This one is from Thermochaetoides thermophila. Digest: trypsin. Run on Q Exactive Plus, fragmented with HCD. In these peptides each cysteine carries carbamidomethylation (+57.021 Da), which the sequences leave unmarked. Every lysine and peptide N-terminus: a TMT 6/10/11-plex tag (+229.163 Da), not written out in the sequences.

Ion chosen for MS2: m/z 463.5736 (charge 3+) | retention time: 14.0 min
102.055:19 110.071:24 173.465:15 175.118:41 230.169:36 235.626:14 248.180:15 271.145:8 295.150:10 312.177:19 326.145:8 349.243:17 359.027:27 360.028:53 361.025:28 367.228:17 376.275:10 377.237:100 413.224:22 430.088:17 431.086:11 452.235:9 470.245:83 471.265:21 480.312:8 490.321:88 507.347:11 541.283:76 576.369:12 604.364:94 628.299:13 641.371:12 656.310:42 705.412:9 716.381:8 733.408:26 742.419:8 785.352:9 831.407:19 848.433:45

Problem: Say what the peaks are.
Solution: {"102.055": "imm E", "110.071": "imm H", "175.118": "y1", "230.169": "cleaved tag", "235.626": "y4^2", "271.145": "y5^2", "295.150": "y2-NH3", "312.177": "y2", "349.243": "a1", "377.237": "b1", "413.224": "y3", "452.235": "y4-H2O", "470.245": "y4", "490.321": "b2", "541.283": "y5", "576.369": "a3", "604.364": "b3", "656.310": "y6", "705.412": "a4", "716.381": "b4-NH3", "733.408": "b4", "785.352": "y7", "831.407": "b5-NH3", "848.433": "b5"}

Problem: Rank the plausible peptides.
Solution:
#1 FLNEN(deam)AGTHR - near certain

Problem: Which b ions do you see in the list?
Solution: b1, b2, b3, b4 and b5.

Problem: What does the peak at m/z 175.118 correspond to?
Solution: You are looking at y1 at m/z 175.118, which corresponds to the last residue (R), charge 1+.

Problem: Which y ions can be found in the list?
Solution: y1, y2, y3, y4, y5, y6 and y7.